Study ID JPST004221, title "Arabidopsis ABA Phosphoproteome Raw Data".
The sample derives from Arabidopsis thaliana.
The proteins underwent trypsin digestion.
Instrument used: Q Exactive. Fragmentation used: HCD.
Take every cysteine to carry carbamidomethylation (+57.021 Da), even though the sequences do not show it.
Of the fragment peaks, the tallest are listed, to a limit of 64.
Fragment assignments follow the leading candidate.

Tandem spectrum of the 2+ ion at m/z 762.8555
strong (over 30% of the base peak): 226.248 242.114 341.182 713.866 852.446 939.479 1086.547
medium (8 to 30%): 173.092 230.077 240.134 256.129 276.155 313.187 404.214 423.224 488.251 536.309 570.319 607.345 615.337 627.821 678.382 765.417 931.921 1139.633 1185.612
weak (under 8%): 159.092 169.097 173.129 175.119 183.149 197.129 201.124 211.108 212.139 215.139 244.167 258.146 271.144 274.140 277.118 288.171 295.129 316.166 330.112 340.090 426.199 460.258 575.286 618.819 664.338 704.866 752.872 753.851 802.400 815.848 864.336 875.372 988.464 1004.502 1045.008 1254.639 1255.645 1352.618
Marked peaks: y2 +EK at 276.155 | y3 +F at 423.224 | y4 +L at 536.309 | y5 +A at 607.345 | y6 +A at 678.382 | y7 +S at 765.417 | y8 +S at 852.446 | y9 +S at 939.479 | y10 +F at 1086.547 | y11 +V at 1185.612 | y12 +S[Phospho] at 1352.618 | b2 +TA at 173.092 | b3 +S[Phospho] at 340.090 | y2-H2O at 258.146 | y12-H3PO4 at 1254.639 | y12-H3PO4 2+ at 627.821 | b3-H3PO4 at 242.114 | b4-H3PO4 at 341.182 | b5-H3PO4 at 488.251 | b6-H3PO4 at 575.286 | b11-H3PO4 at 1004.502 | prec-H3PO4 2+ at 713.866 | prec-H2O 2+ at 753.851 | int. FE at 277.118 | y12-H3PO4 M+1 at 1255.645
ID: TAS[Phospho]VFSSSAALFEK 99%
PTMs: phosphorylation on S3 | Elemental formula: C65H102N15O25P | Precursor mass error: +3.6 ppm | Backbone bonds with an ion: 11 of 13 | Neutral mass: 1523.696 Da